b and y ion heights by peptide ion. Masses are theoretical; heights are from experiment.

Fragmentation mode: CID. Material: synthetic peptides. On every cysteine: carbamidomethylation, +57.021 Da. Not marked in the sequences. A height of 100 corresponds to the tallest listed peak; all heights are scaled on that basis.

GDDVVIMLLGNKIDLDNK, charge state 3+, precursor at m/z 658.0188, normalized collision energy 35
261.1557 → 1.0 <y2+>
288.0826 → 6.0 <b3+>
359.1925 → 8.0 <y6++>
376.1827 → 2.0 <y3+>
387.1510 → 10.0 <b4+>
423.2400 → 2.0 <y7++>
480.2614 → 4.0 <y8++>
486.2195 → 12.0 <b5+>
489.2667 → 5.0 <y4+>
508.7722 → 30.0 <y9++>
565.3142 → 12.0 <y10++>
599.3035 → 15.0 <b6+>
604.2937 → 37.0 <y5+>
621.8563 → 14.0 <y11++>
628.3394 → 29.0 <b12++>
684.8814 → 18.0 <b13++>
687.3765 → 17.0 <y12++>
717.3777 → 17.0 <y6+>
730.3440 → 7.0 <b7+>
742.3949 → 5.0 <b14++>
743.9185 → 66.0 <y13++>
793.4528 → 100.0 <y14++>
798.9369 → 3.0 <b15++>
843.4280 → 23.0 <b8+>
845.4727 → 2.0 <y7+>
856.4504 → 4.0 <b16++>
900.5004 → 30.0 <y16++>
913.4719 → 2.0 <b17++>
956.5121 → 9.0 <b9+>
958.0139 → 5.0 <y17++>
1013.5336 → 3.0 <b10+>
1255.6715 → 6.0 <b12+>

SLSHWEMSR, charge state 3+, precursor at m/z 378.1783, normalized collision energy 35
201.1234 → 9.0 <b2+>
262.1510 → 1.0 <y2+>
354.6603 → 2.0 <y5++>
393.1915 → 3.0 <y3+>
466.7058 → 100.0 <y7++>
523.2478 → 3.0 <y8++>
708.3134 → 2.0 <y5+>

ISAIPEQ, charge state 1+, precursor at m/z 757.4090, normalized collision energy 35
373.1718 → 100.0 <y3+>
385.2445 → 3.0 <b4+>
486.2558 → 3.0 <y4+>
557.2930 → 1.0 <y5+>
611.3399 → 6.0 <b6+>

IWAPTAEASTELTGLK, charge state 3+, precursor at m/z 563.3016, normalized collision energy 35
300.1707 → 77.8 <b2+>
371.2078 → 44.4 <b3+>
424.7398 → 22.2 <y8++>
460.2584 → 22.2 <y9++>
524.7797 → 33.3 <y10++>
531.3501 → 66.7 <y5+>
640.3453 → 44.4 <b6+>
659.3484 → 33.3 <y13++>
660.3926 → 66.7 <y6+>
694.8670 → 100.0 <y14++>
761.4404 → 55.6 <y7+>
769.3879 → 88.9 <b7+>
787.9067 → 22.2 <y15++>
840.4250 → 44.4 <b8+>
848.4724 → 66.7 <y8+>

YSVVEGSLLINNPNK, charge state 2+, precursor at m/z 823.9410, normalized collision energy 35
261.1557 → 1.0 <y2+>
350.1711 → 5.0 <b3+>
358.2085 → 21.0 <y3+>
449.2395 → 10.0 <b4+>
472.2514 → 31.0 <y4+>
535.3036 → 1.0 <y10++>
578.2820 → 9.0 <b5+>
586.2944 → 82.0 <y5+>
599.8250 → 2.0 <y11++>
635.3035 → 5.0 <b6+>
649.3591 → 8.0 <y12++>
698.8934 → 8.0 <y13++>
699.3784 → 100.0 <y6+>
722.3356 → 6.0 <b7+>
742.4094 → 1.0 <y14++>
812.4625 → 73.0 <y7+>
835.4196 → 9.0 <b8+>
925.5466 → 32.0 <y8+>
948.5037 → 35.0 <b9+>
1012.5786 → 24.0 <y9+>
1061.5878 → 33.0 <b10+>
1069.6000 → 88.0 <y10+>
1175.6306 → 26.0 <b11+>
1198.6426 → 64.0 <y11+>
1289.6736 → 30.0 <b12+>
1297.7111 → 26.0 <y12+>
1386.7263 → 2.0 <b13+>
1396.7794 → 3.0 <y13+>
1483.8115 → 1.0 <y14+>
1500.7693 → 4.0 <b14+>

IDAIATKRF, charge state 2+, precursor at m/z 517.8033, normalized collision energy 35
166.0863 → 8.5 <y1+>
229.1183 → 10.6 <b2+>
300.1554 → 27.7 <b3+>
311.6872 → 6.4 <y5++>
322.1874 → 6.4 <y2+>
357.2133 → 2.1 <b7++>
368.2292 → 6.4 <y6++>
403.7478 → 100.0 <y7++>
413.2395 → 6.4 <b4+>
435.2638 → 17.0 <b8++>
450.2823 → 8.5 <y3+>
461.2613 → 34.0 <y8++>
484.2766 → 2.1 <b5+>
551.3300 → 21.3 <y4+>
622.3671 → 57.5 <y5+>
735.4512 → 12.8 <y6+>
806.4883 → 19.2 <y7+>
921.5153 → 4.3 <y8+>

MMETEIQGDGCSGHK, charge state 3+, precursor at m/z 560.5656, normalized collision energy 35
263.0883 → 12.0 <b2+>
323.1423 → 4.0 <y6++>
392.1308 → 5.0 <b3+>
409.1665 → 5.0 <y8++>
428.2252 → 1.0 <y4+>
473.1958 → 5.0 <y9++>
493.1785 → 4.0 <b4+>
529.7378 → 8.0 <y10++>
594.2591 → 7.0 <y11++>
622.2211 → 4.0 <b5+>
645.2773 → 33.0 <y6+>
709.3043 → 100.0 <y13++>
735.3052 → 2.0 <b6+>
760.3043 → 3.0 <y7+>
767.2920 → 4.0 <b14++>
774.8245 → 79.0 <y14++>
817.3257 → 7.0 <y8+>
945.3843 → 2.0 <y9+>
1035.4121 → 1.0 <b9+>

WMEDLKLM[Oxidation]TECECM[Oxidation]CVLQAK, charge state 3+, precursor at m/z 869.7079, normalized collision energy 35
318.1271 → 4.0 <b2+>
346.2085 → 12.0 <y3+>
433.2172 → 1.0 <y7++>
447.1697 → 4.0 <b3+>
459.2926 → 20.0 <y4+>
513.2325 → 6.0 <y8++>
532.2512 → 1.0 <b8++>
558.3610 → 10.0 <y5+>
562.1966 → 6.0 <b4+>
577.7538 → 2.0 <y9++>
582.7750 → 3.0 <b9++>
647.2963 → 7.0 <b10++>
657.7691 → 16.0 <y10++>
675.2807 → 12.0 <b5+>
718.3916 → 19.0 <y6+>
722.2904 → 6.0 <y11++>
727.3116 → 5.0 <b11++>
772.8142 → 20.0 <y12++>
791.8329 → 10.0 <b12++>
803.3756 → 17.0 <b6+>
846.3319 → 15.0 <y13++>
902.8740 → 7.0 <y14++>
916.4597 → 6.0 <b7+>
945.3660 → 7.0 <b14++>
966.9214 → 19.0 <y15++>
1023.4635 → 23.0 <y16++>
1025.4576 → 19.0 <y8+>
1063.4951 → 10.0 <b8+>
1074.9155 → 9.0 <b16++>
1080.9769 → 15.0 <y17++>
1131.4575 → 14.0 <b17++>
1145.4983 → 100.0 <y18++>
1154.5002 → 14.0 <y9+>
1164.5427 → 7.0 <b9+>
1195.4868 → 23.0 <b18++>
1211.0184 → 20.0 <y19++>
1231.0054 → 6.0 <b19++>
1293.5853 → 8.0 <b10+>
1314.5309 → 13.0 <y10+>
1443.5735 → 1.0 <y11+>
1453.6160 → 2.0 <b11+>
1582.6586 → 3.0 <b12+>

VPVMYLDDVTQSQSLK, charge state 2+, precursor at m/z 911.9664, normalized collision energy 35
296.1969 → 7.0 <b3+>
347.2289 → 9.0 <y3+>
427.2374 → 11.0 <b4+>
475.2875 → 8.0 <y4+>
503.2642 → 4.0 <y9++>
560.7776 → 11.0 <y10++>
562.3195 → 37.0 <y5+>
590.3007 → 14.0 <b5+>
617.3197 → 5.0 <y11++>
690.3781 → 28.0 <y6+>
698.8514 → 11.0 <y12++>
703.3848 → 16.0 <b6+>
764.3716 → 14.0 <y13++>
791.4258 → 73.0 <y7+>
813.9058 → 9.0 <y14++>
818.4117 → 29.0 <b7+>
862.4322 → 34.0 <y15++>
890.4942 → 100.0 <y8+>
933.4387 → 31.0 <b8+>
1005.5211 → 45.0 <y9+>
1032.5071 → 29.0 <b9+>
1120.5481 → 87.0 <y10+>
1133.5547 → 4.0 <b10+>
1233.6321 → 70.0 <y11+>
1261.6133 → 20.0 <b11+>
1348.6454 → 1.0 <b12+>
1396.6954 → 43.0 <y12+>
1476.7039 → 8.0 <b13+>
1527.7360 → 22.0 <y13+>
1563.7360 → 4.0 <b14+>
1626.8043 → 8.0 <y14+>
1676.8199 → 3.0 <b15+>

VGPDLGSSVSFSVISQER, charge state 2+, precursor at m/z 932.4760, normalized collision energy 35
304.1616 → 3.0 <y2+>
369.1768 → 6.0 <b4+>
432.2201 → 7.0 <y3+>
482.2609 → 18.0 <b5+>
519.2521 → 66.0 <y4+>
526.7722 → 3.0 <y9++>
539.2824 → 7.0 <b6+>
619.8224 → 1.0 <y11++>
626.3144 → 6.0 <b7+>
632.3362 → 47.0 <y5+>
663.3384 → 2.0 <y12++>
691.8492 → 5.0 <y13++>
713.3464 → 10.0 <b8+>
731.4046 → 13.0 <y6+>
748.3912 → 7.0 <y14++>
805.9047 → 5.0 <y15++>
812.4149 → 21.0 <b9+>
818.4366 → 52.0 <y7+>
854.4310 → 90.0 <y16++>
882.9418 → 9.0 <y17++>
899.4469 → 7.0 <b10+>
965.5051 → 33.0 <y8+>
1046.5153 → 6.0 <b11+>
1052.5371 → 100.0 <y9+>
1133.5474 → 8.0 <b12+>
1151.6055 → 29.0 <y10+>
1232.6157 → 11.0 <b13+>
1238.6376 → 29.0 <y11+>
1325.6696 → 24.0 <y12+>
1345.6998 → 21.0 <b14+>
1382.6910 → 66.0 <y13+>
1432.7318 → 3.0 <b15+>
1495.7751 → 22.0 <y14+>
1610.8020 → 2.0 <y15+>
1689.8330 → 5.0 <b17+>

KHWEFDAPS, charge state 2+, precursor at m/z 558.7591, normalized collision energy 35
203.1026 → 34.0 <y2+>
266.1612 → 6.0 <b2+>
274.1397 → 9.0 <y3+>
389.1667 → 6.0 <y4+>
452.2405 → 13.0 <b3+>
457.7114 → 10.0 <b7++>
494.7116 → 4.0 <y8++>
506.2378 → 36.0 <b8++>
536.2351 → 25.0 <y5+>
581.2831 → 9.0 <b4+>
665.2777 → 9.0 <y6+>
728.3515 → 9.0 <b5+>
843.3784 → 22.0 <b6+>
851.3570 → 10.0 <y7+>
914.4155 → 100.0 <b7+>